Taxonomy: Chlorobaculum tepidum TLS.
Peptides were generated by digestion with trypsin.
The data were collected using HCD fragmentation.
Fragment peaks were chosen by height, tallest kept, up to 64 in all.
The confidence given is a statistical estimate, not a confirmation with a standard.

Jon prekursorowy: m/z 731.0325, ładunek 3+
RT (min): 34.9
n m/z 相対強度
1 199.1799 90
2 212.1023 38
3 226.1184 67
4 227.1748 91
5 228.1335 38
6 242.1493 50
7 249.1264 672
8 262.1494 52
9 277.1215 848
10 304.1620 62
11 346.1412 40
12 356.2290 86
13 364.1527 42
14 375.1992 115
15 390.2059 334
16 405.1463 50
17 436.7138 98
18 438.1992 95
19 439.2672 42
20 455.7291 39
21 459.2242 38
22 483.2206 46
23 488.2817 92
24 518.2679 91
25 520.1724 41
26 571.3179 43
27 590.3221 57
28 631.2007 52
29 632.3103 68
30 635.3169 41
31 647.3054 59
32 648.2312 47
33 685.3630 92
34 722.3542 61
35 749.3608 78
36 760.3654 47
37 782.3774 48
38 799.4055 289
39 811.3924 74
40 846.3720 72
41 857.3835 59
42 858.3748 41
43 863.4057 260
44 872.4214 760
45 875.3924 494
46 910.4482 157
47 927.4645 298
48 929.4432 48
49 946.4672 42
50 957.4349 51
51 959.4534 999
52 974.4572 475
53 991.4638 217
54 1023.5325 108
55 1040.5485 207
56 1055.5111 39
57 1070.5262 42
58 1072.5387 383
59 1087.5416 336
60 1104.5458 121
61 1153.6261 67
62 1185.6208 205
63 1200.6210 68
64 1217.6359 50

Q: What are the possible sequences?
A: KVQM[+15.9949]EQDVLLQNNM[+15.9949]LAER [99%]

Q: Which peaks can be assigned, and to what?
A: 875.3924 = b7; 974.4572 = b8; 1087.5416 = b9; 927.4645 = y8-CH4SO; 799.4055 = y7-CH4SO; 863.4057 = y7; 991.4638 = y8; 1040.5485 = y9-CH4SO; 1104.5458 = y9; 375.1992 = y3; 438.1992 = b7^2+; 685.3630 = y6-CH4SO; 488.2817 = y4; 356.2290 = b3; 749.3608 = y6; 811.3924 = b7-CH4SO; 846.3720 = y7-NH3; 1200.6210 = b10; 632.3103 = b5; 1153.6261 = y10-CH4SO; 304.1620 = y2; 857.3835 = b7-H2O; 957.4349 = b8-NH3; 405.1463 = int. QM[+15.9949]E; 1217.6359 = y10; 760.3654 = b6; 571.3179 = y5-CH4SO; 946.4672 = a8; 1070.5262 = b9-NH3; 439.2672 = b4-CH4SO; 520.1724 = int. M[+15.9949]EQD; 858.3748 = b7-NH3; 635.3169 = y5

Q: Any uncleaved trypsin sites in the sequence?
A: The chain stayed uncut after K1, which makes 1.